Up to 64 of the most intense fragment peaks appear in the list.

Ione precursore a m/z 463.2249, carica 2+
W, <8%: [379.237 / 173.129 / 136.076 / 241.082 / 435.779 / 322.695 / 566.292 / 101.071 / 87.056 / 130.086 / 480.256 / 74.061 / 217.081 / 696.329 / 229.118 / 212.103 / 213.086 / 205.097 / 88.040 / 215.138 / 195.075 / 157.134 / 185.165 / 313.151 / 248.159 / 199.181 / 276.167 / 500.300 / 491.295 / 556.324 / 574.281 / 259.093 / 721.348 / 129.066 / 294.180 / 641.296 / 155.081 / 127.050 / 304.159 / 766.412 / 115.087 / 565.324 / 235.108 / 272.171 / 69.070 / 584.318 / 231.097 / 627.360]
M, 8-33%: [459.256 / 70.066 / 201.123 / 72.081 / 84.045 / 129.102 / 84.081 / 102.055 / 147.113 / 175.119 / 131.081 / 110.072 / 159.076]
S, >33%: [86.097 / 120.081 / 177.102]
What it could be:
* GFFDPNTK (99%)
Calculated monoisotopic mass: 924.4341 Da
Explained intensity: 39%
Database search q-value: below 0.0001
Taxon: Danio rerio
Measured neutral mass: 924.435 Da
Annotation:
  120.081 imm(F)
  177.102 a2
  459.256 y4
  70.066 imm(P)
  129.102 y1-H2O
  84.081 imm(K-NH3)
  147.113 y1
  87.056 imm(N)
  130.086 y1-NH3
  74.061 imm(T)
  205.097 b2
  88.040 imm(D)
  313.151 int PNT
  248.159 y2
  574.281 y5
  721.348 y6

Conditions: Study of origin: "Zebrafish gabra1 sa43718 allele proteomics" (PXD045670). Sampled organism(s): Danio rerio. Proteomics of whole brain homogenates from zebrafish larvae carrying the gabra1 sa43718 nonsense allele compared with wildtype siblings. Pools of nine brains per genotype with two biological replicates were analysed to find proteins with abnormal expression after loss of gabra1 function. Sample details: material: whole brain homogenate. enzyme=trypsin. Instrument of acquisition: Q Exactive.